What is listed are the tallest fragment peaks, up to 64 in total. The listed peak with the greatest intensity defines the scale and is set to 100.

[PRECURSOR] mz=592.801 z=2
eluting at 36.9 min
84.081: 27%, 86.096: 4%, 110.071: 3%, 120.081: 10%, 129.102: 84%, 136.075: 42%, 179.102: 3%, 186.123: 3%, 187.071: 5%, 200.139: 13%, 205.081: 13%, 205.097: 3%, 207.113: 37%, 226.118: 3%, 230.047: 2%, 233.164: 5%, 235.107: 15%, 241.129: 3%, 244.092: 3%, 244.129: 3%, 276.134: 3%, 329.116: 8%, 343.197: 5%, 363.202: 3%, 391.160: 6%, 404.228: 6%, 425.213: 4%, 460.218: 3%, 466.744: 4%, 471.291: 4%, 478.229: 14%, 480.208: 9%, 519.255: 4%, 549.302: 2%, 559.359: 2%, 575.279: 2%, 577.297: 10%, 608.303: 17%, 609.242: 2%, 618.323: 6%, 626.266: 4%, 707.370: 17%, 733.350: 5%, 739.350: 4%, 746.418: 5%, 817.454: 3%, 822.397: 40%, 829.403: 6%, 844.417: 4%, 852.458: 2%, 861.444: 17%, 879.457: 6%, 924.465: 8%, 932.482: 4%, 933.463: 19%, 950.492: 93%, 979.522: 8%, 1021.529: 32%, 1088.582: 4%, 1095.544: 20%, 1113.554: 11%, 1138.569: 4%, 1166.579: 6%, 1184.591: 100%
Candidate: YAKDVKFGADA - high, 99%
Modified residues: none; Formula: C54H81N13O17; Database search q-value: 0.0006; Taxon: Homo sapiens; Observed mass: 1183.587 Da
Peak labels:
84.081: 27% K-NH3 immonium, 86.096: 4% unassigned, 110.071: 3% unassigned, 120.081: 10% F immonium, 129.102: 84% unassigned, 136.075: 42% Y immonium, 179.102: 3% unassigned, 186.123: 3% unassigned, 187.071: 5% y2-H2O, 200.139: 13% int. AK, 205.081: 13% y2, 205.097: 3% int. FG, 207.113: 37% a2, 226.118: 3% unassigned, 230.047: 2% unassigned, 233.164: 5% unassigned, 235.107: 15% b2, 241.129: 3% unassigned, 244.092: 3% int. GAD, 244.129: 3% int. KD, 276.134: 3% int. FGA, 329.116: 8% unassigned, 343.197: 5% int. KDV, 363.202: 3% b3, 391.160: 6% int. FGAD, 404.228: 6% int. KFGA, 425.213: 4% unassigned, 460.218: 3% b4-H2O, 466.744: 4% y9-H2O^2, 471.291: 4% int. KDVK, 478.229: 14% b4, 480.208: 9% y5, 519.255: 4% unassigned, 549.302: 2% a5, 559.359: 2% unassigned, 575.279: 2% unassigned, 577.297: 10% b5, 608.303: 17% y6, 609.242: 2% unassigned, 618.323: 6% unassigned, 626.266: 4% unassigned, 707.370: 17% y7, 733.350: 5% unassigned, 739.350: 4% unassigned, 746.418: 5% unassigned, 817.454: 3% unassigned, 822.397: 40% y8, 829.403: 6% unassigned, 844.417: 4% unassigned, 852.458: 2% b7, 861.444: 17% unassigned, 879.457: 6% unassigned, 924.465: 8% unassigned, 932.482: 4% y9-H2O, 933.463: 19% y9-NH3, 950.492: 93% y9, 979.522: 8% unassigned, 1021.529: 32% y10, 1088.582: 4% unassigned, 1095.544: 20% b10, 1113.554: 11% unassigned, 1138.569: 4% unassigned, 1166.579: 6% unassigned, 1184.591: 100% precursor

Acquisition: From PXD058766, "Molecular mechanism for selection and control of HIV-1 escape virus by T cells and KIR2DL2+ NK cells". Species listed for the study: Homo sapiens and Human immunodeficiency virus 1. The sample: strain: CD4.221-C*12:02; material: B lymphoblastoid cells; treatment: HIV-1 NL4-3 infection; genotype: virus wild type; time: 3 days post infection; extract: HLA class I peptides (W6/32 immunoprecipitation); fraction: odd fraction pool. Digestion: none; peptides measured without protease treatment. Mass spectrometer: Q Exactive HF.